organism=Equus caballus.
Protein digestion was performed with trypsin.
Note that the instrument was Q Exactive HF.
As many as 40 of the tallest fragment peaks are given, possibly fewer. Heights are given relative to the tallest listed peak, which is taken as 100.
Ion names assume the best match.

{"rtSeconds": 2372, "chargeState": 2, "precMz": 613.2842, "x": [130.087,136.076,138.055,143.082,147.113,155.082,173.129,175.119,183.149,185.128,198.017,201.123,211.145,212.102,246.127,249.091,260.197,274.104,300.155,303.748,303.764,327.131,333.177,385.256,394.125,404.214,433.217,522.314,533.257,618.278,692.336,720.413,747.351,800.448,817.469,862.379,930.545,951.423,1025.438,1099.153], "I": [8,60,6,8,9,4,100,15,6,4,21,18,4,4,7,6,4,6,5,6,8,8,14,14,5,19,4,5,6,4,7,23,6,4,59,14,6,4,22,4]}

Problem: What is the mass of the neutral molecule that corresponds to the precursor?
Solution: It comes to 1224.554 Da, via (m/z − 1.00728) × 2.

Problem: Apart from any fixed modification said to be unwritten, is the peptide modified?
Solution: Nope.

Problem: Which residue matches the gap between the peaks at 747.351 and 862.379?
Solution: The spacing comes out at 115.028. That corresponds to aspartate (D), residue mass 115.027.

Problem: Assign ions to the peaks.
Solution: y1+ +K at 147.11 | y3+ +GE at 333.18 | y4+ +A at 404.21 | y5+ +E at 533.26 | y7+ +DV at 747.35 | y8+ +D at 862.38 | y9+ +Y at 1025.44 | b2+ +SL at 201.12 | y1-NH3+ at 130.09 | a2+ at 173.13 | VEA internal at 300.16 | YDD internal at 394.13 | imm(Y) at 136.08

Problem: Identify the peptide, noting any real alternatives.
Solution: SLYDDVEAGEK
Match confidence: 99%

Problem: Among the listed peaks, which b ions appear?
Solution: b2.

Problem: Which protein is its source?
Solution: Collagen alpha-1(XII) chain (COL12A1, A0A3Q2HPX3), residues 941 to 951.